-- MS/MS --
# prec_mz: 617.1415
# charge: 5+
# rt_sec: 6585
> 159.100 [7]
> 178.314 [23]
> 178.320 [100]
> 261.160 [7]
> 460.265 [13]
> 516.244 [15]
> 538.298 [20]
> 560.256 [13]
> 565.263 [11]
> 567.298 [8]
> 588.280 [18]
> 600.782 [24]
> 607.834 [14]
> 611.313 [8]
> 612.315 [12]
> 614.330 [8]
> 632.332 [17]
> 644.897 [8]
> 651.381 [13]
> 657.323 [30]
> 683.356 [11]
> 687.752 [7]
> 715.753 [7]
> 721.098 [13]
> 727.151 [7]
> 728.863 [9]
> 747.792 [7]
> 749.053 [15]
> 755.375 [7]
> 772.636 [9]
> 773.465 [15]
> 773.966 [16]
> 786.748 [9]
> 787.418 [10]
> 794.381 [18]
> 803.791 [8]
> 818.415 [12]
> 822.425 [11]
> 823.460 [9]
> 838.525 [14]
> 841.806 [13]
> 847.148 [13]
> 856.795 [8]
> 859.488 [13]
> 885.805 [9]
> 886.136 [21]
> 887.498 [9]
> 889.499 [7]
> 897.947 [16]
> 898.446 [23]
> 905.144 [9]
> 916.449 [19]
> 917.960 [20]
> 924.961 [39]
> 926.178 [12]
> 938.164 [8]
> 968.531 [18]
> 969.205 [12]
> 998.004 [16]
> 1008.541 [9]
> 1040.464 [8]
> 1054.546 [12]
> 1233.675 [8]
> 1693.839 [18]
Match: YQGGHNAGHTLVIDGEKTVLHLIPSGVLR - 0.90
Mods: none; Formula: C137H221N41O40; Calculated mass: 3080.6520 Da; Share of listed intensity explained: 30%; Bond coverage: 14 of 28; Order taken from the database: Y1-G4, A7-T10, L11-I13, D14-G15, E16-K17, T18-V19, I23-P24, G26-L28
Assigned peaks:
898.446: c17++ isotope
886.136: c25+++ isotope
773.966: z14++ isotope
897.947: c17++
998.004: c19++
749.053: c21+++
773.465: z14++
838.525: z8
847.148: y24+++
560.256: c5
859.488: z16++
841.806: z24+++
1054.546: c20++
683.356: c13++
887.498: z25+++
885.805: c25+++
786.748: c22+++
803.791: z23+++
856.795: c24+++
644.897: z12++
1040.464: c10
159.100: z1

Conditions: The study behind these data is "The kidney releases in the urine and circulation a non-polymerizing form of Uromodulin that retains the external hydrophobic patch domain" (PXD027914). Sample conditions: organism: Homo sapiens; method: Orbitrap Fusion Lumos, trypsin digest, EThcD. The digestion used trypsin. Fragmentation method: EThcD.